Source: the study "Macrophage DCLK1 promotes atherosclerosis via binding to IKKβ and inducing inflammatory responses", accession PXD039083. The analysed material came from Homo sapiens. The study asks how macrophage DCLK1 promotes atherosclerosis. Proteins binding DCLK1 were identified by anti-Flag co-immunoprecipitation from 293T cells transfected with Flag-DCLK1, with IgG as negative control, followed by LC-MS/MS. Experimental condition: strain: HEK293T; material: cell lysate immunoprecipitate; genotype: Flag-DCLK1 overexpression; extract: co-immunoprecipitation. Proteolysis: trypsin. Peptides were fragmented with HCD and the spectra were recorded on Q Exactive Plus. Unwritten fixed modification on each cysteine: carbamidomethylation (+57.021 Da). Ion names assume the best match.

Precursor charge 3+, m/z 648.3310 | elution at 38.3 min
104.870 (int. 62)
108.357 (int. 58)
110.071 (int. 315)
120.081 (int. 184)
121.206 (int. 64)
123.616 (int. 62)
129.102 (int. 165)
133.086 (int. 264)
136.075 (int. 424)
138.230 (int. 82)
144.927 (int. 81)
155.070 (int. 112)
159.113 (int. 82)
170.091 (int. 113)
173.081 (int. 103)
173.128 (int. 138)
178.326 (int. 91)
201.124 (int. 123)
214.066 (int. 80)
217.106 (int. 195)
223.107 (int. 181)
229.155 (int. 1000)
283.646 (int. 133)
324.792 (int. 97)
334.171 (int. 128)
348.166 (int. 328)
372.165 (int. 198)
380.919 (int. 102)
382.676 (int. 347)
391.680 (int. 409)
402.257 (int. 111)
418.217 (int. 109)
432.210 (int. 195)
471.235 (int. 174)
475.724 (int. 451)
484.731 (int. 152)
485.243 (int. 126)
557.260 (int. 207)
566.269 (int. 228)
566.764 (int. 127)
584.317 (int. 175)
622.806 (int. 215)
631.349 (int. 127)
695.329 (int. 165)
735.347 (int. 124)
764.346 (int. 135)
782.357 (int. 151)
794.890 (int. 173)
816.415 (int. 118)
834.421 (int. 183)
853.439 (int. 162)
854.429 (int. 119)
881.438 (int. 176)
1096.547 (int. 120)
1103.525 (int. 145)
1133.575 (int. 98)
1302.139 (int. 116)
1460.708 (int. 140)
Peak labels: y2 +PL (229.155), b5 (566.269), b5++ (283.646), b6 +E (695.329), b6++ (348.166), b7 +S (782.357), b7++ (391.680), b8 +V (881.438), b9++ +S (484.731), b11++ +YL (622.806), y15-H2O++ (834.421), b7-H2O (764.346), b7-H2O++ (382.676), b8-H2O++ (432.210), b9-H2O++ (475.724), b10-H2O++ (557.260), b13-H2O (1460.708), internal-FSH (372.165), internal-FSHV (471.235), immonium H (110.071), immonium F (120.081), immonium Y (136.075)
Candidate sequences:
- RTHNGESVSYLFSHVPL - good, 90%
Modifications: none | Precursor neutral mass: 1941.971 Da | Order not fixed by the main ion series: R1-G5, Y10-L11, F12-V15, P16-L17